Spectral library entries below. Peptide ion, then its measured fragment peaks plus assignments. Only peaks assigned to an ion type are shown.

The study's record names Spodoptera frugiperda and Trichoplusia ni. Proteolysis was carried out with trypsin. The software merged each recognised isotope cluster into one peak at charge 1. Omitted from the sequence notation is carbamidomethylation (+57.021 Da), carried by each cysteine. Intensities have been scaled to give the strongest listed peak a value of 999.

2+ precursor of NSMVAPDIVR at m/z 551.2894
```
174.088:154 a2
175.119:69 y1
184.071:40 b2-H2O
202.083:230 b2
203.121:60 internal-MV-CO
219.078:43 internal-SM
231.115:39 internal-MV
305.128:39 a3
315.113:137 b3-H2O
316.095:64 b3-NH3
326.171:34 internal-PDI
333.123:316 b3
387.272:150 y3
432.191:45 b4
502.298:31 y4
582.327:34 y5-NH3
599.352:737 y5
670.390:999 y6
769.459:971 y7
900.497:509 y8
```
Match probability: 99%

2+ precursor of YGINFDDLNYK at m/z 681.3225
```
120.081:51 Imm-F
129.102:36 y1-H2O
136.076:680 Imm-Y
143.118:121 internal-GI-CO
147.114:48 y1
171.112:62 internal-GI
193.098:106 a2
221.092:346 b2
228.134:128 internal-IN
234.124:50 internal-NF-CO
262.117:50 internal-NF
310.177:142 y2
334.176:112 b3
378.129:31 internal-FDD
407.195:45 y3-NH3
424.220:243 y3
448.221:33 b4
537.303:212 y4
652.330:172 y5
750.328:37 y6-NH3
767.353:562 y6
914.426:664 y7
1011.441:239 y8-NH3
1028.470:999 y8
1198.581:394 y10
```
Match probability: 99%